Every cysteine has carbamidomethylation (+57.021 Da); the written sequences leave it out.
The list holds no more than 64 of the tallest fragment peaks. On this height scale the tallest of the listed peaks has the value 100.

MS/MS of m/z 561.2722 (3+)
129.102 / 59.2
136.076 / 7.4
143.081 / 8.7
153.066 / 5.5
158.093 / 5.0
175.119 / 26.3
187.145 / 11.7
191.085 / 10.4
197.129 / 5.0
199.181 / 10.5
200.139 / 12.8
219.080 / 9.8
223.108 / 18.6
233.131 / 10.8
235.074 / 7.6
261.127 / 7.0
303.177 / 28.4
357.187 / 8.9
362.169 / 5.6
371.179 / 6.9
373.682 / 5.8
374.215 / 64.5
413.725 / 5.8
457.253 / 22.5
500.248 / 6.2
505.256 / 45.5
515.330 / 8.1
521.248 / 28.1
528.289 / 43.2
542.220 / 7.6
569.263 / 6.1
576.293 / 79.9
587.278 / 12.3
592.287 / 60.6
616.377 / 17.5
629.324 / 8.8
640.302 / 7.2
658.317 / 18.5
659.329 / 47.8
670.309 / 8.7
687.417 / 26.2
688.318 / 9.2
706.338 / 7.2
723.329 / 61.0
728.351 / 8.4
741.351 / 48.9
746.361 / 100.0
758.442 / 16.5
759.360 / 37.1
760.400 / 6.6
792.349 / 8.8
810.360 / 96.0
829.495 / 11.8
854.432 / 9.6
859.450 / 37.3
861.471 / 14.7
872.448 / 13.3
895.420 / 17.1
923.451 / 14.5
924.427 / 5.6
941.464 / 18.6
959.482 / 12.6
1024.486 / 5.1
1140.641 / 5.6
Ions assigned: 158.093: y_1-NH3, 175.119: y_1, 191.085: int M(+15.99)A-CO, 200.139: b_2, 219.080: int M(+15.99)A, 235.074: int SM(+15.99), 303.177: y_3, 357.187: y_4-NH3, 362.169: y_7^2+, 371.179: b_9-H2O^2+, 374.215: y_4, 500.248: b_6, 505.256: y_5, 569.263: b_7-H2O, 576.293: y_6, 587.278: b_7, 640.302: b_8-H2O, 658.317: b_8, 659.329: y_7-CH4SO, 723.329: y_7, 741.351: b_9-H2O, 746.361: y_8-CH4SO, 759.360: b_9, 792.349: y_8-H2O, 810.360: y_8, 854.432: b_10-H2O, 859.450: y_9-CH4SO, 872.448: b_10, 923.451: y_9, 941.464: b_11-H2O, 959.482: b_11, 1024.486: y_10
Peptide: AKDGAGSATLSM(+15.99)AMAGAR, 0.50; alternatively AKDGAGSATLSMAM(+15.99)AGAR, 0.45
Apparently also in the isolation window: SYKPETM(+15.99)AAATNILR, charge 3, m/z 561.29; its peaks: 515.330: y_4, 616.377: y_5, 687.417: y_6, 706.338: b_6, 829.495: y_8

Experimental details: Organism: Sordaria macrospora. Recorded for this sample: strain: R19027 (wild type); genotype: wild type; genome: PRJNA391581; material: mycelium; time: 7 days; medium: BMM liquid medium; method: trypsin digestion, pH 8. The peptides come from proteins digested with trypsin.